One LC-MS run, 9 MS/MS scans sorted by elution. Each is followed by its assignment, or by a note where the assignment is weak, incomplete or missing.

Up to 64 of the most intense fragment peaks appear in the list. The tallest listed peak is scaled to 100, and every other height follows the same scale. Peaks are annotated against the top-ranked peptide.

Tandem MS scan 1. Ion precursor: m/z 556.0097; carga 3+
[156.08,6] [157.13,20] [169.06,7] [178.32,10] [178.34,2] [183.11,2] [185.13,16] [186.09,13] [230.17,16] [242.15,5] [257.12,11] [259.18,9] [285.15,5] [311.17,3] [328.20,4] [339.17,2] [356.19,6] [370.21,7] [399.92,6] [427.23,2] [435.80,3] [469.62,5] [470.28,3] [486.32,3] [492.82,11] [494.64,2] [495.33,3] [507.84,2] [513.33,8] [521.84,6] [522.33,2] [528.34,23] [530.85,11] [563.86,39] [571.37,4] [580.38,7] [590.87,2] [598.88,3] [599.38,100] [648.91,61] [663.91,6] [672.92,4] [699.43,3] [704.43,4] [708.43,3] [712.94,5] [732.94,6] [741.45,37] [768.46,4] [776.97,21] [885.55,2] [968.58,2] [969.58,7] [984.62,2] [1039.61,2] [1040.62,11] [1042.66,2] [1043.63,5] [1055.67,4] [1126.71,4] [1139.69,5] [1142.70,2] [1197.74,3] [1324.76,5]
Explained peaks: -
Peptide: no peptide assigned

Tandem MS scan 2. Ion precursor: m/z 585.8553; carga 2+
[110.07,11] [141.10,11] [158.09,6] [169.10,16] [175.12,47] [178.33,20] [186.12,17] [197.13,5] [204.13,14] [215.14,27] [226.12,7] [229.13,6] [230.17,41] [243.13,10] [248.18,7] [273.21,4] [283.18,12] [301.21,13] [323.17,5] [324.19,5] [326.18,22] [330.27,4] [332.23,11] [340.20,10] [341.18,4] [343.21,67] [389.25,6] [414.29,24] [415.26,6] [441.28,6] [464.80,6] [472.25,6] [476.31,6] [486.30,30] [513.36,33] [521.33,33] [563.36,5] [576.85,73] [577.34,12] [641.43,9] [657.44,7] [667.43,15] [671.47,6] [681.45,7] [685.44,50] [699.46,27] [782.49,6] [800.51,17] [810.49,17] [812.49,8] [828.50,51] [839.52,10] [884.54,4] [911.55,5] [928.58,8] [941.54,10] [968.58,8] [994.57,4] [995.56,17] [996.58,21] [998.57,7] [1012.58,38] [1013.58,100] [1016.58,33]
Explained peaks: -
Peptide: unassigned

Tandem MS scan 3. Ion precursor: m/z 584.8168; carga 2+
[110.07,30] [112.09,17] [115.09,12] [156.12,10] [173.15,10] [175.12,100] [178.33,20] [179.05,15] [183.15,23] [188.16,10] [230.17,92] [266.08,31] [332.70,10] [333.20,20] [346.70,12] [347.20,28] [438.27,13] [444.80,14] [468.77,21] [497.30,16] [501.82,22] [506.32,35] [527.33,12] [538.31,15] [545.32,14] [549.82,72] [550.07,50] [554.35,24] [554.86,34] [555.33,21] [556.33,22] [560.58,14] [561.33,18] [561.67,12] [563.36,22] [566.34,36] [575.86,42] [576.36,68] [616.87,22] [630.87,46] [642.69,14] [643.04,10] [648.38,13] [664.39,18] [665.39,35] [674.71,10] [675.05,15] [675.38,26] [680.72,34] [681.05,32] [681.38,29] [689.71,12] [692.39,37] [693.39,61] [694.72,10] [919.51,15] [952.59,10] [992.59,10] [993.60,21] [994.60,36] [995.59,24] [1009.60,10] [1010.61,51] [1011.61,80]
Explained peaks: -
Peptide: no reliable match

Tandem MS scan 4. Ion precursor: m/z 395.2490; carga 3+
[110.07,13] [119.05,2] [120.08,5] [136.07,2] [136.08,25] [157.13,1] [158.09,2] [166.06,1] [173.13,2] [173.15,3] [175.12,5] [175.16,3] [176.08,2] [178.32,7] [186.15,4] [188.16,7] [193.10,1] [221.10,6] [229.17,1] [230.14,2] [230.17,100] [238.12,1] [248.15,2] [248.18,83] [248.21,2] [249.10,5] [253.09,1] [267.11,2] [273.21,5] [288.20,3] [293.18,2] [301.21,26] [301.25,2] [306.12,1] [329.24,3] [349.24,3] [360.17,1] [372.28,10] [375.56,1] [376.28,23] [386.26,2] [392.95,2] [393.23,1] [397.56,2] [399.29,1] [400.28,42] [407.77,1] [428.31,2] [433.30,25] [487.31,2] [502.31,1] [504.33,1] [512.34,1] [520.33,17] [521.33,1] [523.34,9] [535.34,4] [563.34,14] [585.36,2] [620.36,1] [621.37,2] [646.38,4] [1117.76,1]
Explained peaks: -
Peptide: unassigned

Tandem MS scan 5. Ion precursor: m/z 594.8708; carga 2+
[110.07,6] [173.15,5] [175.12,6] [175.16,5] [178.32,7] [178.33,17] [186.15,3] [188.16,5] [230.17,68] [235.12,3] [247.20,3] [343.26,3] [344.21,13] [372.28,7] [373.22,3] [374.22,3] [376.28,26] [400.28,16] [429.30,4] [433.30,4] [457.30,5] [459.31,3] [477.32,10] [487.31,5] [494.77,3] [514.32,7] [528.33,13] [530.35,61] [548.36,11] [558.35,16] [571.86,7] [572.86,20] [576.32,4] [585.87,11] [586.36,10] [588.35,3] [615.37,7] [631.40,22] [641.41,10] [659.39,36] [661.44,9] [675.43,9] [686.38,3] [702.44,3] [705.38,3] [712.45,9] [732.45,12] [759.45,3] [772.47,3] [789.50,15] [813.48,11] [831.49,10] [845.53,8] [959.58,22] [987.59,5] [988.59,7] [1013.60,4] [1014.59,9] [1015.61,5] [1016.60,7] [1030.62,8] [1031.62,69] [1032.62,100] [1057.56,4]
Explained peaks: {"376.28": "y1 +K(+229.16)", "433.30": "y2 +G", "530.35": "y3 +P", "588.35": "b4", "659.39": "b5 +A", "631.40": "a5", "585.87": "precursor-18^2", "586.36": "precursor-17^2", "230.17": "intact tag"}
Peptide: (+229.16)-GTISAPGK(+229.16)
Probability correct: 0.55
Competing matches: (+229.16)-NLALGDK(+229.16), probability 0.05; (+229.16)-SIASAPGK(+229.16), probability 0.05; none of these, probability 0.35
More than one sequence is compatible with the scan.

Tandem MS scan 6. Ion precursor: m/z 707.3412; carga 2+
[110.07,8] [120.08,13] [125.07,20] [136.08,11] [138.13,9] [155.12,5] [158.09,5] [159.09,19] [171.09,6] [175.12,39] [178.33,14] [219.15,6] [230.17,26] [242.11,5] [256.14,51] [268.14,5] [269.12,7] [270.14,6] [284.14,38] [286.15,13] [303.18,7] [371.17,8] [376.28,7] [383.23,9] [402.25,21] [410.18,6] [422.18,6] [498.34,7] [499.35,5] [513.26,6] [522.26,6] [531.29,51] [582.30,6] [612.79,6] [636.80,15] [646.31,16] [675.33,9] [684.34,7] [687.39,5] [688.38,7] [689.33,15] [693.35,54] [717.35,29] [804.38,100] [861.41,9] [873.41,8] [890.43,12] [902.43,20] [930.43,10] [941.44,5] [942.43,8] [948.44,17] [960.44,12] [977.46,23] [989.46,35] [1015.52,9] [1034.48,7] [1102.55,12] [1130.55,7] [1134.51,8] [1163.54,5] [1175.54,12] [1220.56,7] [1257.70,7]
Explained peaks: -
Peptide: no reliable match

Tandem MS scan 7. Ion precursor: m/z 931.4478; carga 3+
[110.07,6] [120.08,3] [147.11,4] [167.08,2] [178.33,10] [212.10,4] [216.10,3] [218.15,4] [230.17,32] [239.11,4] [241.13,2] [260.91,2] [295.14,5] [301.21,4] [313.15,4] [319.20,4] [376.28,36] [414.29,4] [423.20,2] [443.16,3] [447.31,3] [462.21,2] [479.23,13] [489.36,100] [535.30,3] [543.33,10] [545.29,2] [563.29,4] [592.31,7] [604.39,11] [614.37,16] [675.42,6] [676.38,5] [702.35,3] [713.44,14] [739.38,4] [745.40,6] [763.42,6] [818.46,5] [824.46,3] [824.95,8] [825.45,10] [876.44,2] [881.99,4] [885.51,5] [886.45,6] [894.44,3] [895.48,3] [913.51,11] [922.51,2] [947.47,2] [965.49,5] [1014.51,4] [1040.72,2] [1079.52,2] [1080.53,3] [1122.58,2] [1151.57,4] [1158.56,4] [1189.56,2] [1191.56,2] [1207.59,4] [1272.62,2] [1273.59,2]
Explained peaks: -
Peptide: no reliable match

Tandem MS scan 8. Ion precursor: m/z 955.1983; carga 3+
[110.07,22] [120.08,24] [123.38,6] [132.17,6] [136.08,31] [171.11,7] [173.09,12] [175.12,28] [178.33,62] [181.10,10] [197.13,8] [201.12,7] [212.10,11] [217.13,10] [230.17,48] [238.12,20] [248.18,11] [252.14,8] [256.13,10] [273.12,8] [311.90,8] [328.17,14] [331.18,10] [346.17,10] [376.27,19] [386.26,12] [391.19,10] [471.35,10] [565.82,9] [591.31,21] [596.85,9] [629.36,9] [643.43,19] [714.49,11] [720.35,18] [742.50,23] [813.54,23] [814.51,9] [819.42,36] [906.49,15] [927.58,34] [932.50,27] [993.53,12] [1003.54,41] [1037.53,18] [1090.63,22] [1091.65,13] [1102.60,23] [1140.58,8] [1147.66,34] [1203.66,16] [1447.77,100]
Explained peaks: -
Peptide: unidentified

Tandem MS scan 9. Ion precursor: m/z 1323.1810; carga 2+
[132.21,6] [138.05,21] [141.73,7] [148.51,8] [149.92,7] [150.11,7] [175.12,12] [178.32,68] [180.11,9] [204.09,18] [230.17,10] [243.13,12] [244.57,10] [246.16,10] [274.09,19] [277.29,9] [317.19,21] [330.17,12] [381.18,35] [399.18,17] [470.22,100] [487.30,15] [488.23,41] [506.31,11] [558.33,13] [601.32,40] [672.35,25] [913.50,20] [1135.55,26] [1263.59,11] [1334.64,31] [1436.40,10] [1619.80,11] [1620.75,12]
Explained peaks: -
Peptide: unknown

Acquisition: The sample was taken from Homo sapiens. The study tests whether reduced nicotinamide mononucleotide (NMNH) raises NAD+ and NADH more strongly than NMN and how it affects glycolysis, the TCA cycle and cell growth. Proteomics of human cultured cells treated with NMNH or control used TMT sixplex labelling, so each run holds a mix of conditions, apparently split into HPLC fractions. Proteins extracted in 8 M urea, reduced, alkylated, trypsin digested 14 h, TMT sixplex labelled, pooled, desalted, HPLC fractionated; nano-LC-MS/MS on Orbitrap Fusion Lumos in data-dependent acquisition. Proteolysis was carried out with trypsin. Recorded with HCD fragmentation (instrument: Orbitrap Fusion Lumos).